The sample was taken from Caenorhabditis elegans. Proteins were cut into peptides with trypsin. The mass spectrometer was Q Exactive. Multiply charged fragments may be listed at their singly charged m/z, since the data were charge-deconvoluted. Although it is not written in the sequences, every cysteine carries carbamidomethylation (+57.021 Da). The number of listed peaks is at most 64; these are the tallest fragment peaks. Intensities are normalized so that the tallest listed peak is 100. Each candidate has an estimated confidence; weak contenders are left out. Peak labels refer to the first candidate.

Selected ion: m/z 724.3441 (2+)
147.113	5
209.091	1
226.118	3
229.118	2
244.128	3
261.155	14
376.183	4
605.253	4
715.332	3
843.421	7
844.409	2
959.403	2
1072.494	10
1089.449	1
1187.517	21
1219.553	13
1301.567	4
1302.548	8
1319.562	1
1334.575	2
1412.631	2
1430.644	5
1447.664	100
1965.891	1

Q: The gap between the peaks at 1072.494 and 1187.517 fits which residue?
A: Observed difference: 115.023. Matching residue: aspartate (D). Residue mass: 115.027.

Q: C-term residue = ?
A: Lysine (K).

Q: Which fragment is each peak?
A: 147.11 y1 +K, 261.16 y2 +N, 376.18 y3 +D, 605.25 y6 +GGD, 1219.55 y11, 1334.58 y12 +D, 229.12 b2 +LD, 843.42 b7, 1072.49 b10 +GGD, 1187.52 b11 +D, 1301.57 b12 +N, 244.13 y2-NH3, 1089.45 y10-NH3, 715.33 precursor-H2O++, 1447.66 precursor

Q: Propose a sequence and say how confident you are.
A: LDITREDGGDDNK
How sure: 0.90

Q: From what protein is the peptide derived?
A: Nuclear anchorage protein 1 (anc-1, Q9N4M4), residues 3467 to 3479.

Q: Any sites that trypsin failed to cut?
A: The chain stayed uncut after R5, which makes 1.